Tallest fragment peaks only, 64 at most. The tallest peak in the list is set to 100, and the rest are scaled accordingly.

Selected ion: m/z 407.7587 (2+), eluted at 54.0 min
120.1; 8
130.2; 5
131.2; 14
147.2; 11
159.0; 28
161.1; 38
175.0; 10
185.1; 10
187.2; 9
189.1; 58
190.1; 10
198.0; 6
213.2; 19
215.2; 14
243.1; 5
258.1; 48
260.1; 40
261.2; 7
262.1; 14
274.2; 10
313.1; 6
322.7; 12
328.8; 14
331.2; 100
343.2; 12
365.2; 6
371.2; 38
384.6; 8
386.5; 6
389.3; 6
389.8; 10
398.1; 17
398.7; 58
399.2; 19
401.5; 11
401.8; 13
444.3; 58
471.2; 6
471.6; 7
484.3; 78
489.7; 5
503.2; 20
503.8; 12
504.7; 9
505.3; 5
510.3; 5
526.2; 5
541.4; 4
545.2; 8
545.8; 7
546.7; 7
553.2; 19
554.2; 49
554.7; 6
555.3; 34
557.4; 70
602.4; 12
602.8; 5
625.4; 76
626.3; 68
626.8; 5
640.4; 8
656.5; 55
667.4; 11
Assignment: SAVLLGVR
Match probability: 99%
Next best: none
Mods: none
Elemental formula: C36H67N11O10
Monoisotopic mass: 813.5072 Da
Error: -5.4 ppm
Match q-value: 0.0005
Measured neutral mass: 813.503 Da
Residues the ladder does not order: S1-A2
Annotation:
- 131.2: a_2
- 159.0: b_2
- 175.0: y_1
- 258.1: b_3
- 274.2: y_2
- 313.1: y_3-H2O
- 328.8: y_6(2+)
- 331.2: y_3
- 343.2: a_4
- 371.2: b_4
- 398.7: parent-H2O(2+)
- 444.3: y_4
- 484.3: b_5
- 541.4: b_6
- 557.4: y_5
- 640.4: b_7
- 656.5: y_6

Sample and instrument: The origin of the sample is Prymnesium parvum. Recorded for this sample: strain: 12B1; material: lyophilized cell pellet; extract: tryptic peptides (urea/SDS lysate). Cleavage enzyme: trypsin. For these measurements the instrument was Orbitrap Fusion and fragmentation was done by CID. The fragment scans are low resolution (about ±0.5 m/z).